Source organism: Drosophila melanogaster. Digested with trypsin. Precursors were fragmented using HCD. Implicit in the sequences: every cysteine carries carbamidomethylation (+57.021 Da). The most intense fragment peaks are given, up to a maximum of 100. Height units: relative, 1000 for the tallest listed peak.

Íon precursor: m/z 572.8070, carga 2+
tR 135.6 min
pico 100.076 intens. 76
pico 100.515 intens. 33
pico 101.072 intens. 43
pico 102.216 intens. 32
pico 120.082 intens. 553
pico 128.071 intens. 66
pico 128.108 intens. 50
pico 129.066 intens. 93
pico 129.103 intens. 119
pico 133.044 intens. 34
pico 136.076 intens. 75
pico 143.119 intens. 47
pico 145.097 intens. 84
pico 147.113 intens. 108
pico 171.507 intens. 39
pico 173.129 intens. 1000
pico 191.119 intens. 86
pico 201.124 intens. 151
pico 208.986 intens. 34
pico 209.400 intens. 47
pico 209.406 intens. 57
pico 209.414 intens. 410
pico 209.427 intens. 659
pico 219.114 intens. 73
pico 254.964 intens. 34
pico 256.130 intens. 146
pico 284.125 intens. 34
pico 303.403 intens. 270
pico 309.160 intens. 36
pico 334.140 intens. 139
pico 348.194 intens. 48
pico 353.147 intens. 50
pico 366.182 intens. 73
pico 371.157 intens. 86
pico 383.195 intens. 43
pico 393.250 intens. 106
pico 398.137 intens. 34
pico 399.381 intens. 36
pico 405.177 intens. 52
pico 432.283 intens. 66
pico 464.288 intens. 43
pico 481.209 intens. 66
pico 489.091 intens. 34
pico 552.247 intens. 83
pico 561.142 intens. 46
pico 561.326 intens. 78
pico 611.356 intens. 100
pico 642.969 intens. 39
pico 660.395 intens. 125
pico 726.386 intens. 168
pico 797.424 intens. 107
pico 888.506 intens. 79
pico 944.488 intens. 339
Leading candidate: SIFADFAFVK
Est. probability: 99%
Formula: C57H81N11O14 | Mass error: +2.6 ppm | Intensity explained: 51% | Bonds covered: 7 of 9 | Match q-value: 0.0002 | Termini: one end was not made by the enzyme | Stretches of unproven order: S1-I2, F8-V9
What each peak is:
a2: 173.129
immonium F: 120.082
y8: 944.488
y6: 726.386
b2: 201.124
FAD internal: 334.140
y1-18: 129.103
y1: 147.113
y7: 797.424
y3: 393.250
y5: 611.356
FA-28 internal: 191.119
FA internal: 219.114
FAF internal: 366.182
FADF internal: 481.209
ADFA internal: 405.177
b3: 348.194
y4: 464.288